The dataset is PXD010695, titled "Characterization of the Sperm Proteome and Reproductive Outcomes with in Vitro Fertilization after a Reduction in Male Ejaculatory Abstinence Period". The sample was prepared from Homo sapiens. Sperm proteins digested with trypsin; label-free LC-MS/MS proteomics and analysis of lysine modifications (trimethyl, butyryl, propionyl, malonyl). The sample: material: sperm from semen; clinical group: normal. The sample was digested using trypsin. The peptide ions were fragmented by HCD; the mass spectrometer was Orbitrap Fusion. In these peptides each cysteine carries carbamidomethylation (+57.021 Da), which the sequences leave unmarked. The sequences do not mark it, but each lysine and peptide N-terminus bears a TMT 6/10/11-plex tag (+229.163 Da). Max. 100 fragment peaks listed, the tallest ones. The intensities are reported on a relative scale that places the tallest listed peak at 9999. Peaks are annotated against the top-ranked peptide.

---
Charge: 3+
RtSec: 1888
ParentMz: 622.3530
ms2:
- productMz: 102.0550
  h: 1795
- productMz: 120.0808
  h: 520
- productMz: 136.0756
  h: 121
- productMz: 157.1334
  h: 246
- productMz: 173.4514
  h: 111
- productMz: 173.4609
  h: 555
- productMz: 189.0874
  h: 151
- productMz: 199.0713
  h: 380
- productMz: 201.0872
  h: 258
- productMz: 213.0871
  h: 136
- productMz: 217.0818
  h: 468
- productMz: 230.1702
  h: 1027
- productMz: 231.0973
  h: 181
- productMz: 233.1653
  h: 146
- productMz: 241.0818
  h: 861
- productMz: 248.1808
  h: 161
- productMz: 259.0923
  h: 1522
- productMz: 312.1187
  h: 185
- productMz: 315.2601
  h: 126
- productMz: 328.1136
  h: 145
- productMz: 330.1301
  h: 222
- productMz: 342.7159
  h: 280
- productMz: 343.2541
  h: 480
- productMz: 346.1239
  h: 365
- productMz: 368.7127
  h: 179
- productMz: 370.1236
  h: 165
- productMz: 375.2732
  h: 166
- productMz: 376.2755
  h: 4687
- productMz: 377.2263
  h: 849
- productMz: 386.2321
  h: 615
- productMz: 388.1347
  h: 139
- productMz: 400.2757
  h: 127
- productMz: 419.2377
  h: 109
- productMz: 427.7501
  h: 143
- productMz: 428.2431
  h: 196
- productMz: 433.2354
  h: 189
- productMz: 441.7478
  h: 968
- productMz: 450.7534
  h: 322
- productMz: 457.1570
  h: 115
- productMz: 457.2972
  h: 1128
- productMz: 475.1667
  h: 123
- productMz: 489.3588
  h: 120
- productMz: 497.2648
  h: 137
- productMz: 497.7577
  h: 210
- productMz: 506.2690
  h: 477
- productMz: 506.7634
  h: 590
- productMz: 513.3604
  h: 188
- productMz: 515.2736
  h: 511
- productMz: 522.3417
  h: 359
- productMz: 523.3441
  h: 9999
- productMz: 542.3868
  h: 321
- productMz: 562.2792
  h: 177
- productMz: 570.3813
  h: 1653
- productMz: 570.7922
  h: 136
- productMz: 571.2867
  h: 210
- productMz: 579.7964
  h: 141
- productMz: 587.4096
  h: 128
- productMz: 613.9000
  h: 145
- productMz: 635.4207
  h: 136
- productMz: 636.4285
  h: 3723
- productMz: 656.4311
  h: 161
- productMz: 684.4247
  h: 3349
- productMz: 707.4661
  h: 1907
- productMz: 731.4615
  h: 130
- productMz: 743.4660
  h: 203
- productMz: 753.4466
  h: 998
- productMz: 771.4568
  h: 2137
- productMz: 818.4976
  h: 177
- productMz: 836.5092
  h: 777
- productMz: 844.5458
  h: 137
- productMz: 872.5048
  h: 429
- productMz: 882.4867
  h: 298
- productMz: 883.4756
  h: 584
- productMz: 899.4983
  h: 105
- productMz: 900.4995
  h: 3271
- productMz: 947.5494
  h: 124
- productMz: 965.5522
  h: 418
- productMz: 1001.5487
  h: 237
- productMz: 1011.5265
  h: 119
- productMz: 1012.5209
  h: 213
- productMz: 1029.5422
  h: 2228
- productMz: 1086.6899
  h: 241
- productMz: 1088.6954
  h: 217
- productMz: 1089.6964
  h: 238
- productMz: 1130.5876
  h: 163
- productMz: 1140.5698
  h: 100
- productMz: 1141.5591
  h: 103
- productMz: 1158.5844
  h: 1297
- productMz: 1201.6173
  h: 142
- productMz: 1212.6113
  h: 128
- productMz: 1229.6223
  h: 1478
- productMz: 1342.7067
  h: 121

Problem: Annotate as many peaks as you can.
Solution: 376.2755: y1 +K | 523.3441: y2 +F | 636.4285: y3 +L | 707.4661: y4 +A | 836.5092: y5 +E | 965.5522: y6 +E | 343.2541: b1 +I | 457.2972: b2 +N | 570.3813: b3 +L | 684.4247: b4 +N | 771.4568: b5 +S | 900.4995: b6 +E | 1029.5422: b7 +E | 1158.5844: b8 +E | 1229.6223: b9 +A | 1342.7067: b10 +L | 818.4976: y5-H2O | 947.5494: y6-H2O | 753.4466: b5-H2O | 882.4867: b6-H2O | 883.4756: b6-NH3 | 1011.5265: b7-H2O | 1012.5209: b7-NH3 | 1140.5698: b8-H2O | 1141.5591: b8-NH3 | 315.2601: a1 | 542.3868: a3 | 656.4311: a4 | 743.4660: a5 | 872.5048: a6 | 1001.5487: a7 | 1130.5876: a8 | 189.0874: internal-SE-CO | 199.0713: internal-SE-H2O | 201.0872: internal-EA | 217.0818: internal-SE | 231.0973: internal-EE-CO | 241.0818: internal-EE-H2O | 259.0923: internal-EE | 312.1187: internal-EEA-H2O | 328.1136: internal-SEE-H2O | 330.1301: internal-EEA | 346.1239: internal-SEE | 370.1236: internal-EEE-H2O | 388.1347: internal-EEE | 475.1667: internal-SEEE | 102.0550: E immonium | 120.0808: F immonium | 230.1702: whole tag

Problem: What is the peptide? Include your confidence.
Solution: INLNSEEEALFK
Conf.: 0.99
Lower-ranked matches: none close